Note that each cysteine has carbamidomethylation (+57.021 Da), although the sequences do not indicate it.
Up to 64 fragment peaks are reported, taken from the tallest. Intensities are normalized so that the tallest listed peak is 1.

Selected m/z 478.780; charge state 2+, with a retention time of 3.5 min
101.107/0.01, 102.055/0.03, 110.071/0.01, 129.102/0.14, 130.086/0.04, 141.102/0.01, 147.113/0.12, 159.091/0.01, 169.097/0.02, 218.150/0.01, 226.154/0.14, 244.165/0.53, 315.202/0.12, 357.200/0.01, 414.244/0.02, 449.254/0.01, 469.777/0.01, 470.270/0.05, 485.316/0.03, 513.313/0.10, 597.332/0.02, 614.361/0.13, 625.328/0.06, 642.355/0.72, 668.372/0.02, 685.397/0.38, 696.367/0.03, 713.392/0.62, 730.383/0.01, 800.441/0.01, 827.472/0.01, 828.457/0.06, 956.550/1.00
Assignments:
m/z 101.107: imm. K
m/z 102.055: imm. E
m/z 129.102: y1-H2O
m/z 130.086: y1-NH3
m/z 141.102: internal-AP-CO
m/z 147.113: y1
m/z 169.097: internal-AP
m/z 226.154: y2-H2O
m/z 244.165: y2
m/z 315.202: y3
m/z 357.200: b7^2
m/z 414.244: b4
m/z 469.777: parent-H2O^2
m/z 470.270: parent-NH3^2
m/z 485.316: a5
m/z 513.313: b5
m/z 614.361: a6
m/z 625.328: b6-NH3
m/z 642.355: b6
m/z 685.397: a7
m/z 696.367: b7-NH3
m/z 713.392: b7
m/z 956.550: parent
Shortlist:
* RLGSVEAPK 0.99
Mods: none; Calculated mass: 955.5451 Da; Share of listed intensity explained: 96%; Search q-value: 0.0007; Order not fixed by the main ion series: R1-S4

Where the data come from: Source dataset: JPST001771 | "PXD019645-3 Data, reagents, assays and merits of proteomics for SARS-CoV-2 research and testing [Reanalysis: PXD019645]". Sample conditions: material: cells. enzyme=trypsin. Which instrument? Orbitrap Fusion Lumos.